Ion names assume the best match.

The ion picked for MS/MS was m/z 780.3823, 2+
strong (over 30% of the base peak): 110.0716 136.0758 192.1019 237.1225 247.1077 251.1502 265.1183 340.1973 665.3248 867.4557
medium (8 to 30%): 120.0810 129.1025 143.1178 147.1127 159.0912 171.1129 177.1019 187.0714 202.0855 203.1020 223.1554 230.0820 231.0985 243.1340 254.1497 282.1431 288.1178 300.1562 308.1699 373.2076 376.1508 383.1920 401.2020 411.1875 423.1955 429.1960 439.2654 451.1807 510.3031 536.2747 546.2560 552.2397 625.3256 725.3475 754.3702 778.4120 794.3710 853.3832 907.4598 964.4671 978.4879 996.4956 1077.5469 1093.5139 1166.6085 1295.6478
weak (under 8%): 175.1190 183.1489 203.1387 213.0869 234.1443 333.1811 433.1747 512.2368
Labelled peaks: immonium H 110.07, immonium Y 136.08, internal GL-CO 143.12, internal GL 171.11, internal EG 187.07, internal TE-CO 203.10, y2 203.14, internal TE-H2O 213.09, internal HI-CO 223.16, internal TE 231.10, a2 237.12, internal LE 243.13, b2-H2O 247.11, internal HI 251.15, b2 265.12, internal EGL-H2O 282.14, internal TEG 288.12, internal EGL 300.16, internal AVH 308.17, y3 340.20, b3-H2O 376.15, internal TEGL 401.20, internal DAVH 423.20, internal EGLE 429.20, b4-H2O 433.17, y4 439.27, b4 451.18, y5 510.30, b5-H2O 546.26, y6 625.33, y7 754.37, y8 867.46, y9-H2O 978.49, y9 996.50, y11 1166.61, y12 1295.65
First choice: YTEGLELEDAVHIA, 99%
Elemental formula: C69H106N16O25 | Calculated mass: 1558.7515 Da | Error: -0.9 ppm | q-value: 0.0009 | Protein: Proteasome subunit alpha type (BJF96_g337, A0A2J8E143) | Taxon: Verticillium dahliae

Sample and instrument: The biological material was derived from Verticillium dahliae JR2. Sample details: strain: JR2; material: mycelium; medium: potato dextrose medium; time: 5 days growth; extract: GFP-Trap pull-down eluate. The proteins were cleaved with trypsin. The instrument was Q Exactive HF. Fragment m/z values are singly charged equivalents where a charge could be assigned, and as recorded otherwise.